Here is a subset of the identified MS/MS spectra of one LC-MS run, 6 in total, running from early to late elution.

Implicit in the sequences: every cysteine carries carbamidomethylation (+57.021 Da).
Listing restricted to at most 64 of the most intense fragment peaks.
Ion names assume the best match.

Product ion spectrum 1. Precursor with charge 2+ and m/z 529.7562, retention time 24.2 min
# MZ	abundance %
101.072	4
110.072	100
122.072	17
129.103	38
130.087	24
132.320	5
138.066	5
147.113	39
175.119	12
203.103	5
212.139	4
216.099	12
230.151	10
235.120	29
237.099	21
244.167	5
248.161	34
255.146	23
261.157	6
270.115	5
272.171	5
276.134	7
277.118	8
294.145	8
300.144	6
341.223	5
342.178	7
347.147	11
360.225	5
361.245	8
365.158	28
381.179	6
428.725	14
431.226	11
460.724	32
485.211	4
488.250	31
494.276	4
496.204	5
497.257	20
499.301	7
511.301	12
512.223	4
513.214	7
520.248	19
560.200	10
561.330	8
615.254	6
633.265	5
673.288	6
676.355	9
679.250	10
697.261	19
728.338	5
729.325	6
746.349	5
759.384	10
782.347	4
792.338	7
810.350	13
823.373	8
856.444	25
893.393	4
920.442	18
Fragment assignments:
- 147.11: y1
- 248.16: y2
- 361.25: y3
- 561.33: y5
- 676.36: y6
- 920.44: y8
- 460.72: y8(2+)
- 235.12: b2
- 697.26: b6
- 810.35: b7
- 129.10: y1-H2O
- 130.09: y1-NH3
- 230.15: y2-H2O
- 856.44: y8-CH4SO
- 428.73: y8-CH4SO(2+)
- 633.27: b6-CH4SO
- 679.25: b6-H2O
- 746.35: b7-CH4SO
- 792.34: b7-H2O
- 893.39: b8-H2O
- 782.35: a7
- 497.26: precursor-CH4SO(2+)
- 520.25: precursor-H2O(2+)
- 560.20: int(PM(+15.99)DAE)
- 673.29: int(PM(+15.99)DAEI)
- 110.07: imm(H)
Match: HPM(+15.99)DAEITK as its M+1 isotope (99%)

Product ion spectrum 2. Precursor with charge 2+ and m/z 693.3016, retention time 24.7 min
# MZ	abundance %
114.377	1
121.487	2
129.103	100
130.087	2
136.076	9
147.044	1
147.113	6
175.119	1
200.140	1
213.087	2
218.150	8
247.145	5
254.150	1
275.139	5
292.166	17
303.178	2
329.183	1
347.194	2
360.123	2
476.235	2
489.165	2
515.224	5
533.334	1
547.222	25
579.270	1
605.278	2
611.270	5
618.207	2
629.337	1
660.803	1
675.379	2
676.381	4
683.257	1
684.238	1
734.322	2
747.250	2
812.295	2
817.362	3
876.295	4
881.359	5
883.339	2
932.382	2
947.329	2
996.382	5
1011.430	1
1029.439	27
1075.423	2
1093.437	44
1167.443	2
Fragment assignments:
- 147.11: y1
- 218.15: y2
- 347.19: y3
- 476.24: y4
- 605.28: y5
- 734.32: y6
- 881.36: y7
- 996.38: y8
- 1093.44: y9
- 547.22: y9(2+)
- 611.27: y10(2+)
- 292.17: b2
- 1167.44: b9
- 129.10: y1-H2O
- 130.09: y1-NH3
- 200.14: y2-H2O
- 329.18: y3-H2O
- 817.36: y7-CH4SO
- 932.38: y8-CH4SO
- 1029.44: y9-CH4SO
- 1075.42: y9-H2O
- 515.22: y9-CH4SO(2+)
- 579.27: y10-CH4SO(2+)
- 275.14: b2-NH3
- 660.80: precursor-CH4SO(2+)
- 213.09: int(PD)
- 360.12: int(PDM(+15.99))
- 489.17: int(PDM(+15.99)E)
- 618.21: int(PDM(+15.99)EE)
- 747.25: int(PDM(+15.99)EEE)
- 136.08: imm(Y)
Match: YKPDM(+15.99)EEEEAK as its M+1 isotope (99%)

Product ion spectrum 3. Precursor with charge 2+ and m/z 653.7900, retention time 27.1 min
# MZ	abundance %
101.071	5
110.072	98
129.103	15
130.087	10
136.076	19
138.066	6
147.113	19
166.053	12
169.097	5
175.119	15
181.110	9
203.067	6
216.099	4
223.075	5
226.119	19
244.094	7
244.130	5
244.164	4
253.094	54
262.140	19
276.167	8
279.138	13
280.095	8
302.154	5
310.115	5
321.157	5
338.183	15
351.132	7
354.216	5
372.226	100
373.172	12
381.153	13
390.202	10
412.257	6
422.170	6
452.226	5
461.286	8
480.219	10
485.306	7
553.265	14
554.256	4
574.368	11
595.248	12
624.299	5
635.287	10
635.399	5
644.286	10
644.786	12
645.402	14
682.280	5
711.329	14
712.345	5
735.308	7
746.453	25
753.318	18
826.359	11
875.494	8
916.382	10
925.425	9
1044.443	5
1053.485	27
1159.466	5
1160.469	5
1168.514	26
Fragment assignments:
- 147.11: y1
- 262.14: y2
- 390.20: y3
- 553.27: y4
- 624.30: y5
- 711.33: y6
- 826.36: y7
- 925.43: y8
- 1053.49: y10
- 1168.51: y11
- 253.09: b2
- 310.12: b3
- 381.15: b4
- 480.22: b5
- 595.25: b6
- 682.28: b7
- 753.32: b8
- 916.38: b9
- 1044.44: b10
- 1159.47: b11
- 129.10: y1-H2O
- 130.09: y1-NH3
- 244.13: y2-H2O
- 373.17: y3-NH3
- 735.31: b8-H2O
- 452.23: a5
- 644.29: precursor-H2O(2+)
- 203.07: int(DS)
- 216.10: int(QD-CO)
- 244.09: int(QD)
- 101.07: imm(Q)
- 110.07: imm(H)
- 136.08: imm(Y)
- 644.79: precursor-H2O(2+)+i
- 1160.47: b11+i
Match: HDGAVDSAYQDK as its M+1 isotope (99%)

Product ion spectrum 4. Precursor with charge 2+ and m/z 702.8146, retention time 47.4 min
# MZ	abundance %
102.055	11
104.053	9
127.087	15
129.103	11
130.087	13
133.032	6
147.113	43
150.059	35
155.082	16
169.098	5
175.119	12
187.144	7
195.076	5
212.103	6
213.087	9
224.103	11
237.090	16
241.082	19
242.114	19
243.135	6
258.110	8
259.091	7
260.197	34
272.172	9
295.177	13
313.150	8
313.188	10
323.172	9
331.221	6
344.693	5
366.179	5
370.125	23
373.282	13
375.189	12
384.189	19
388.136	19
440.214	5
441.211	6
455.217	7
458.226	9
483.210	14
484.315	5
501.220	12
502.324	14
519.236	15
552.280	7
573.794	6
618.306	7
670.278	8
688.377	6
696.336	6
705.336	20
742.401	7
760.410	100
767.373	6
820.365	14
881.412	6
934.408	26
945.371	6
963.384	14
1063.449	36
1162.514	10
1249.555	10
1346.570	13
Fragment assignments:
- 175.12: y1
- 272.17: y2
- 519.24: y4
- 618.31: y5
- 705.34: y6
- 820.37: y7
- 934.41: y8
- 1063.45: y9
- 1162.51: y10
- 1249.56: y11
- 155.08: b2
- 242.11: b3
- 501.22: y4-H2O
- 224.10: b3-H2O
- 323.17: b4-H2O
- 127.09: a2
- 102.06: imm(E)
Match: GPSVENDSVSCPR as its M+1 isotope (99%)

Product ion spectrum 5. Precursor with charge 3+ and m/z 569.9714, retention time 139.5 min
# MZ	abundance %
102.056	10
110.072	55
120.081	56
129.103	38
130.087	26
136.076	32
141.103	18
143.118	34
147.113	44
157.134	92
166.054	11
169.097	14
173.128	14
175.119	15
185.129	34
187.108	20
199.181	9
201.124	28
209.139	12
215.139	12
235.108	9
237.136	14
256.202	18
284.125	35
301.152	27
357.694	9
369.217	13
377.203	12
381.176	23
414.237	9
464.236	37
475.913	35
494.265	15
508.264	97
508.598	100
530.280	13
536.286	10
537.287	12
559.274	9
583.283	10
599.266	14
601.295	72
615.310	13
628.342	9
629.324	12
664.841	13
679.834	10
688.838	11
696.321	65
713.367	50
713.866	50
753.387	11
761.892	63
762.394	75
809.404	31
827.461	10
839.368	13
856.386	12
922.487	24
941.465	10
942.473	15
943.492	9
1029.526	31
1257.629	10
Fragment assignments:
- 147.11: y1
- 377.20: y3
- 464.24: y4
- 601.30: y5
- 301.15: y5(2+)
- 357.69: y6(2+)
- 827.46: y7
- 414.24: y7(2+)
- 1029.53: y9
- 1257.63: y11
- 629.32: y11(2+)
- 664.84: y12(2+)
- 713.37: y13(2+)
- 475.91: y13(3+)
- 761.89: y14(2+)
- 508.26: y14(3+)
- 185.13: b2
- 129.10: y1-H2O
- 130.09: y1-NH3
- 583.28: y5-H2O
- 753.39: y14-NH3(2+)
- 157.13: a2
- 284.13: int(PAD)
- 381.18: int(PPAD)
- 494.27: int(PPADI)
- 599.27: int(PADISD)
- 102.06: imm(E)
- 110.07: imm(H)
- 508.60: y14(3+)+i
- 713.87: y13(2+)+i
- 762.39: y14(2+)+i
Match: ALPPADISDIIHSTEK as its M+1 isotope (99%)

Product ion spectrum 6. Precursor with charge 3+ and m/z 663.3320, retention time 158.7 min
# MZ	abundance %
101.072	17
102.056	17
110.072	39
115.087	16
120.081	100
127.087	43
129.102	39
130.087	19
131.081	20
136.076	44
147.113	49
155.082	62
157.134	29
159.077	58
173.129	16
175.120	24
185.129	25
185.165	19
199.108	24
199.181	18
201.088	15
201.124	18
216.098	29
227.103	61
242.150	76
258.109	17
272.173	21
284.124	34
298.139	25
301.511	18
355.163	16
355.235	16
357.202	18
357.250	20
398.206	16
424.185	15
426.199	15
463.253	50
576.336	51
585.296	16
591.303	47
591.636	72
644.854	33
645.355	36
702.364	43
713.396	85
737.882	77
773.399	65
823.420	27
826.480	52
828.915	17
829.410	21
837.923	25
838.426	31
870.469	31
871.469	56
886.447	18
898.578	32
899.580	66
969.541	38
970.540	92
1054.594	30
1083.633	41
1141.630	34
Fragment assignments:
- 147.11: y1
- 463.25: y5
- 576.34: y6
- 713.40: y7
- 357.20: y7(2+)
- 826.48: y8
- 1054.59: y10
- 1141.63: y11
- 644.85: y12(2+)
- 702.36: y13(2+)
- 737.88: y14(2+)
- 773.40: y15(2+)
- 837.92: y16(2+)
- 886.45: y17(2+)
- 591.30: y17(3+)
- 159.08: b2
- 216.10: b3
- 129.10: y1-H2O
- 130.09: y1-NH3
- 201.12: y2-NH3
- 828.92: y16-H2O(2+)
- 829.41: y16-NH3(2+)
- 424.19: b5-H2O
- 131.08: a2
- 127.09: int(GP-CO)
- 155.08: int(GP)
- 199.11: int(PE-CO)
- 201.09: int(EA)
- 227.10: int(PE)
- 258.11: int(AAD)
- 284.12: int(GPE)
- 298.14: int(PEA)
- 355.16: int(GPEA)
- 102.06: imm(E)
- 110.07: imm(H)
- 120.08: imm(F)
- 591.64: y17(3+)+i
- 645.36: y12(2+)+i
- 838.43: y16(2+)+i
Match: TGGPEAADFSDILHLGTSAK as its M+1 isotope (99%)

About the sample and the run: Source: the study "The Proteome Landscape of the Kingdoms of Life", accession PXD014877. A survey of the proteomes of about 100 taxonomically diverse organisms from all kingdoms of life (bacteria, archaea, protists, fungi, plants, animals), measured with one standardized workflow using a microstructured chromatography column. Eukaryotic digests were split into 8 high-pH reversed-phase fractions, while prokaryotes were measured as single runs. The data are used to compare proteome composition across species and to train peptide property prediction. Digestion protease: trypsin. Fragmentation was carried out by HCD, with Q Exactive as the instrument.